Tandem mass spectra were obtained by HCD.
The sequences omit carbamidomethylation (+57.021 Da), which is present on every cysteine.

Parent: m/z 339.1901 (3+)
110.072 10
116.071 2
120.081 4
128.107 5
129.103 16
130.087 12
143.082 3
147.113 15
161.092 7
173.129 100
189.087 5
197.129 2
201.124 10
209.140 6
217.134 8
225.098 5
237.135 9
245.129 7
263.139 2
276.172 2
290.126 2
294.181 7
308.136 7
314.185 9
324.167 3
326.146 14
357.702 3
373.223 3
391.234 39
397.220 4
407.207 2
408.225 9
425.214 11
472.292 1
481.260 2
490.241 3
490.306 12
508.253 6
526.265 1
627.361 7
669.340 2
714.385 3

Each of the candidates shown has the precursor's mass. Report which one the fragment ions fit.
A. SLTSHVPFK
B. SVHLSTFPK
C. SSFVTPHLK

A

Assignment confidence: firm
Interpreted peaks:
173.129  a2
391.234  y3
129.103  y1-H2O
147.113  y1
326.146  TSH internal
490.306  y4
130.087  y1-NH3
425.214  TSHV internal
201.124  b2
110.072  immonium H
314.185  y5²⁺
408.225  y7²⁺
237.135  HV internal
217.134  PF-CO internal
627.361  y5
294.181  y2
245.129  PF internal
308.136  TSH-H2O internal
161.092  TS-CO internal
508.253  b5-H2O
209.140  HV-CO internal
225.098  SH internal
189.087  TS internal
120.081  immonium F
324.167  SHV internal
714.385  y6
373.223  y3-H2O
357.702  y6²⁺
276.172  y2-H2O
481.260  HVPF internal
197.129  VP internal
526.265  b5
472.292  y4-H2O